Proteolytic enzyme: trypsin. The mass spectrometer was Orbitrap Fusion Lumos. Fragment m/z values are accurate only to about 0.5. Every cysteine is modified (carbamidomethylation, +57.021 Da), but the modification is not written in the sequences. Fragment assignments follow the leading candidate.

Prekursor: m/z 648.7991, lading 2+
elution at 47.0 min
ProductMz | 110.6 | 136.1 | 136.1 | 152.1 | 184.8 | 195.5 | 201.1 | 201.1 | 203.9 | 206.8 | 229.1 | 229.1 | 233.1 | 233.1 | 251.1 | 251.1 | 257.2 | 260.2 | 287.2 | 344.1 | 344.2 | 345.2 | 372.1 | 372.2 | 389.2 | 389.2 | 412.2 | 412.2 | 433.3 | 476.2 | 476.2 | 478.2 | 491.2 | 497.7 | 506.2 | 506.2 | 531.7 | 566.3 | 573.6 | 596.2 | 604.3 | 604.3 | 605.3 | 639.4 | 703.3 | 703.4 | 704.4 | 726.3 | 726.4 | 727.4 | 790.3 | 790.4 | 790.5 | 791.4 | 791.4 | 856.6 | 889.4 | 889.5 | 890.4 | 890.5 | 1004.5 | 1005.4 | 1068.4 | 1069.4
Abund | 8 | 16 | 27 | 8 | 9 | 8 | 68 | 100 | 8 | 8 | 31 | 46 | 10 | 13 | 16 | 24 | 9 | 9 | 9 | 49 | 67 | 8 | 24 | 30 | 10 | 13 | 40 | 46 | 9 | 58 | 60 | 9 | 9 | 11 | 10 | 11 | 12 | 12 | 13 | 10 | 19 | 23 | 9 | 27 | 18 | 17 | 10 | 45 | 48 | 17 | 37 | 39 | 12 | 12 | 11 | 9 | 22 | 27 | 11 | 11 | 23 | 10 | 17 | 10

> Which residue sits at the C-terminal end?
Arginine, R.

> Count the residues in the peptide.
11 residues.

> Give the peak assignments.
136.1 is imm. Y | 201.1 is a2 | 229.1 is b2 | 344.2 is b3 | 476.2 is y4 | 604.3 is y5 | 605.3 is y5 isotope | 703.3 is y6 | 790.4 is y7 | 1068.4 is y9 | 1069.4 is y9 isotope

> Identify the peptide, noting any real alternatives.
  DLDYSVQPM(+15.99)GR (confidence 99%)

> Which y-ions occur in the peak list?
y4, y5, y6, y7 and y9.

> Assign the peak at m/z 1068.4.
It is y9 at m/z 1068.4: the last 9 residues (DYSVQPMGR), charge 1+.

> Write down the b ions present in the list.
b2 and b3.

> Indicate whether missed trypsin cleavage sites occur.
Missed cleavages: none.